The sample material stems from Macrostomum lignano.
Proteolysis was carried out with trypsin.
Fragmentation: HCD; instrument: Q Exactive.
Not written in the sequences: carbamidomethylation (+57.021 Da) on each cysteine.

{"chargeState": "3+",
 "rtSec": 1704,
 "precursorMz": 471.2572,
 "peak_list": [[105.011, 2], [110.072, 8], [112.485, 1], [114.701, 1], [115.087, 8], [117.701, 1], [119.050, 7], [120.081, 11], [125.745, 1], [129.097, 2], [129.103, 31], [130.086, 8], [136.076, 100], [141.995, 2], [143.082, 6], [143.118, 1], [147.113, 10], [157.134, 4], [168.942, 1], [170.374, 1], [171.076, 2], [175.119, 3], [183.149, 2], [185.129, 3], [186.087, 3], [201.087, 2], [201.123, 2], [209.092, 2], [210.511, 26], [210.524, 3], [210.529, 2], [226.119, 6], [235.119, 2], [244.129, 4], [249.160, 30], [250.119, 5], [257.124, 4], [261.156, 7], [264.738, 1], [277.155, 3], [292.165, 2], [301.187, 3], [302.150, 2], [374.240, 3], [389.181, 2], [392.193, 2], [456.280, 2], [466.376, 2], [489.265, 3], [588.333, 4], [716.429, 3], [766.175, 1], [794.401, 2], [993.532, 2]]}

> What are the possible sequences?
YIAANYKVDINK [confident, 99%]

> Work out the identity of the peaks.
AA-CO internal = 115.087, y1-H2O+ = 129.103, y1-NH3+ = 130.086, immonium Y = 136.076, AA internal = 143.082, y1+ = 147.113, IA-CO internal = 157.134, IA internal = 185.129, AN internal = 186.087, y2-NH3+ = 244.129, a2+ = 249.160, AAN internal = 257.124, y2+ = 261.156, b2+ = 277.155, YK internal = 292.165, y3+ = 374.240, KVDI internal = 456.280, y4+ = 489.265, y5+ = 588.333, y6+ = 716.429, y8+ = 993.532

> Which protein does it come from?
H15 domain-containing protein (BOX15_Mlig032874g1, A0A267F8I0), residues 76 to 87; it is shared, with other genes numbering 2.

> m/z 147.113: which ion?
The peak at m/z 147.113 belongs to y1+, i.e. the last residue (K), charge 1+.

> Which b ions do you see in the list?
b2.

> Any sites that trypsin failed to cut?
1 skipped, after K7.